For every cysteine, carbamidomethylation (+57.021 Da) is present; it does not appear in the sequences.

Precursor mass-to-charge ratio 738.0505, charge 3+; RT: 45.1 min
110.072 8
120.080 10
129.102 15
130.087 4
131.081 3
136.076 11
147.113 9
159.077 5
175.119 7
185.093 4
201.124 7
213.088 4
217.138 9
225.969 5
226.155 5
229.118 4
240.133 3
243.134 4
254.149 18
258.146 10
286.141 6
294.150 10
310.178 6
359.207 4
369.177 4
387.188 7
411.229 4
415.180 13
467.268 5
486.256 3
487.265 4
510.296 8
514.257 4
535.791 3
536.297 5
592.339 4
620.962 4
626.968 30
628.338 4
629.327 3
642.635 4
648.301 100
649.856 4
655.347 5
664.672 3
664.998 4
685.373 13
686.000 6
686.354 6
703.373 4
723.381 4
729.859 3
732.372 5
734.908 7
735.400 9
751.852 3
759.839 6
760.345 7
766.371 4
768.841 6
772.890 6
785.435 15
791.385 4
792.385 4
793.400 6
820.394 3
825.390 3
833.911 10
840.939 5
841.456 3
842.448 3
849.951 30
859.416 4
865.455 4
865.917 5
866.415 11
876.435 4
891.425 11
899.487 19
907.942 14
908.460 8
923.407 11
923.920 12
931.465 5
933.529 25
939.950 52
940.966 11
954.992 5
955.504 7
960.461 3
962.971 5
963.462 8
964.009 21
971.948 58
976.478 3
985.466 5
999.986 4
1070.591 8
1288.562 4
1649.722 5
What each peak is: 175.119 [y(1)], 359.207 [y(3)], 487.265 [y(4)], 933.529 [y(8)], 467.268 [y(8)^2], 1070.591 [y(9)], 592.339 [y(10)^2], 649.856 [y(11)^2], 685.373 [y(12)^2], 734.908 [y(13)^2], 785.435 [y(14)^2], 849.951 [y(15)^2], 899.487 [y(16)^2], 964.009 [y(17)^2], 286.141 [b(3)], 415.180 [b(4)], 514.257 [b(5)], 840.939 [y(15)-H2O^2], 954.992 [y(17)-H2O^2], 955.504 [y(17)-NH3^2], 258.146 [a(3)], 387.188 [a(4)], 486.256 [a(5)], 732.372 [parent-NH3^3], 110.072 [Imm-H]
Top candidate: N[+0.9840]GIEVETVADIHPIHVQPSR
Confidence: 0.98
PTMs: deamidation on N1; Theoretical neutral mass: 2211.1284 Da; Precursor mass error: +0.6 ppm; Intensity explained: 27%; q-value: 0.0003; Neutral mass: 2211.130 Da

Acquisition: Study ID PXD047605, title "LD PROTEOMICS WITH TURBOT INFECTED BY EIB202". The biological material was derived from Scophthalmus maximus. Turbot were injected intraperitoneally with PBS, live Edwardsiella piscicida EIB202, or inactivated EIB202 to test how immune stimulation changes the liver lipid droplet proteome. Liver lipid droplets were isolated 48 hours after injection and analysed by label-free quantitative proteomics. The sample: material: liver lipid droplets; time: 48 hours post-injection; treatment: PBS injection (control). The proteins had been digested by trypsin. MS instrument: Q Exactive HF | fragmentation: HCD.